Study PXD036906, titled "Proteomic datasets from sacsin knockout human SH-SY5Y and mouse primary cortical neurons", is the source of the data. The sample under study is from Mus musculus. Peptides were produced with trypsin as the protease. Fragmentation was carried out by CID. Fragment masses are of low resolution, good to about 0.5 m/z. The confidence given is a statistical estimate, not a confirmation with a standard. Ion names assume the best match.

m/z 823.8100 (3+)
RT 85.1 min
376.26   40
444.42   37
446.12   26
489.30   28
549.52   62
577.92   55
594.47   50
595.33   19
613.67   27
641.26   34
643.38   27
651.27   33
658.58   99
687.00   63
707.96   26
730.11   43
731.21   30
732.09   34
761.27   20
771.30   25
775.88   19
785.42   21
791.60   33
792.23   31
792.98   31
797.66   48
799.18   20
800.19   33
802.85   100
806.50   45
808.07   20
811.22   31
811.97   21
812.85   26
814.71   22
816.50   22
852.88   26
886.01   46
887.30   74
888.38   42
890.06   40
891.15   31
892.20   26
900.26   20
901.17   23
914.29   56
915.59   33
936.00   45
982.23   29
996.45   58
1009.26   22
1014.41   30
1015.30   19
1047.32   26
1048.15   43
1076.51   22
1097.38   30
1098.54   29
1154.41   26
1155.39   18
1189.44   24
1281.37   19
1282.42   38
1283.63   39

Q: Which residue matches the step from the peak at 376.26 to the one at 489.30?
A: The separation is 113.04, consistent with leucine or isoleucine (L/I) at residue mass 113.08.

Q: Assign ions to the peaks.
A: {"376.26": "y1 +K(+229.16)", "489.30": "y2 +I", "887.30": "y6", "444.42": "y6^2", "1097.38": "y8 +PL", "577.92": "y9^2 +G", "643.38": "y10^2 +M", "800.19": "y13^2 +ADQ", "1014.41": "y17^2", "641.26": "b4", "658.58": "b10^2", "687.00": "b11^2 +G", "792.23": "b13^2 +PL", "1047.32": "b18^2", "888.38": "y6 iso1"}

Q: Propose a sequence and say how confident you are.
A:
- (+229.16)-NVVVTQADQMGPLPSTLIK(+229.16) 99%

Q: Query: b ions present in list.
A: b4, b10, b11, b13 and b18.

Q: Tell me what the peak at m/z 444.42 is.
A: m/z 444.42 represents y6^2, namely the last 6 residues (PSTLIK), charge 2+.

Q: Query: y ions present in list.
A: y1, y2, y6, y8, y9, y10, y13 and y17.

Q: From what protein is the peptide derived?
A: Thioredoxin domain-containing protein 15 (Txndc15, Q6P6J9), residues 286 to 304.